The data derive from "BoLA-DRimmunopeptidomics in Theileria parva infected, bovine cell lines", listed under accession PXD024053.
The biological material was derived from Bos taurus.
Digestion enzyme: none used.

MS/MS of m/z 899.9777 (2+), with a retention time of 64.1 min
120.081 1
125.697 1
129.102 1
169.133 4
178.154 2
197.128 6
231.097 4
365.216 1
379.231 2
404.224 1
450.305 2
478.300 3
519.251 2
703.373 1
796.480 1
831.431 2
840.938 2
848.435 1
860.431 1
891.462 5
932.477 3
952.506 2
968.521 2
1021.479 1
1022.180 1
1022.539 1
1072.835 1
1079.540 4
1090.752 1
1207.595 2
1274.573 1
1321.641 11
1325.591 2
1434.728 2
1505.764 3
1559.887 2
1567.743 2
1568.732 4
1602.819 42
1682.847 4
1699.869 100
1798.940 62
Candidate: VPPAINQFTQALDRQT, probability 99%
Mods: none; Chemical formula: C79H127N23O25; Theoretical neutral mass: 1797.9373 Da; Mass error: +1.9 ppm; Matched intensity: 90%; Source protein: Large ribosomal subunit protein eL8 (RPL7A, Q2TBQ5)
Annotated peaks: {"120.081": "imm F", "169.133": "a2", "197.128": "b2", "231.097": "y2-NH3", "365.216": "b4", "379.231": "int(PPAI)", "404.224": "y3", "450.305": "a5", "478.300": "b5", "519.251": "y4", "703.373": "y6", "831.431": "y7", "891.462": "precursor-NH3^2", "932.477": "y8", "968.521": "b9", "1079.540": "y9", "1207.595": "y10", "1321.641": "y11", "1434.728": "y12", "1505.764": "y13", "1602.819": "y14", "1682.847": "y15-NH3", "1699.869": "y15", "1798.940": "precursor"}